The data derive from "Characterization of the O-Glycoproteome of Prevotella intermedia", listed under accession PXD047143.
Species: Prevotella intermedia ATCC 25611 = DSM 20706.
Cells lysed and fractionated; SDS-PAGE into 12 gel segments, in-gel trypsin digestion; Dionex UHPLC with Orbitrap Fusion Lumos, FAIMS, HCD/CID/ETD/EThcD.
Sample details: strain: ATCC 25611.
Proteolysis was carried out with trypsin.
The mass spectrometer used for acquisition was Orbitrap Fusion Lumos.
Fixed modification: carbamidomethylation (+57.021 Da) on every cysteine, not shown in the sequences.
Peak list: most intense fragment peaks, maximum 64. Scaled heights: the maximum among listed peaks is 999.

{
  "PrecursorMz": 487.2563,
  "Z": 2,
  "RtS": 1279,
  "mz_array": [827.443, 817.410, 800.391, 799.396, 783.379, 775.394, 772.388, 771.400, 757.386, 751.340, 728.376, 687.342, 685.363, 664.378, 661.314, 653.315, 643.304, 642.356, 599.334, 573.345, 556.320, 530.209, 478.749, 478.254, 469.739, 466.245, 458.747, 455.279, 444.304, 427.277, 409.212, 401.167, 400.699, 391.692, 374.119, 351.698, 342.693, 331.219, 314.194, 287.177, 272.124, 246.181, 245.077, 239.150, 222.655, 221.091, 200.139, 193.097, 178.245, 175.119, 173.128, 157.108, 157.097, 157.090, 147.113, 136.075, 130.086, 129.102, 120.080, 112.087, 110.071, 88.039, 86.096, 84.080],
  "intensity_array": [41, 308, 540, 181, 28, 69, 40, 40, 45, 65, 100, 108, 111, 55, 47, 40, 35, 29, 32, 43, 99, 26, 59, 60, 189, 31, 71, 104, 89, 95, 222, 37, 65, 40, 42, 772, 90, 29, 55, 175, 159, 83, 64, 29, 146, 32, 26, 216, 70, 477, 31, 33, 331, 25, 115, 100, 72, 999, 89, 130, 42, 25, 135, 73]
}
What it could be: {"GVDEEIRR": "very strong"}
Mods: none | Chemical formula: C39H68N14O15 | Theoretical neutral mass: 972.4989 Da | Precursor error: -0.8 ppm | Explained intensity: 70% | Backbone bonds with an ion: 7 of 7 | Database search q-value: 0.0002 | Neutral mass: 972.498 Da | Order taken from the database: none
Labelled peaks: {"86.096": "Imm-L/I", "88.039": "Imm-D", "112.087": "Imm-R-NH3", "129.102": "a_2", "157.097": "b_2", "157.108": "y_1-H2O", "175.119": "y_1", "245.077": "internal DE", "272.124": "b_3", "287.177": "y_4(2+)", "314.194": "y_2-NH3", "331.219": "y_2", "342.693": "y_5-H2O(2+)", "351.698": "y_5(2+)", "374.119": "internal DEE", "400.699": "y_6-NH3(2+)", "401.167": "b_4", "409.212": "y_6(2+)", "427.277": "y_3-NH3", "444.304": "y_3", "458.747": "y_7(2+)", "478.254": "precursor-H2O(2+)", "530.209": "b_5", "556.320": "y_4-NH3", "573.345": "y_4", "685.363": "y_5-NH3", "771.400": "a_7", "799.396": "b_7", "800.391": "y_6-NH3", "817.410": "y_6"}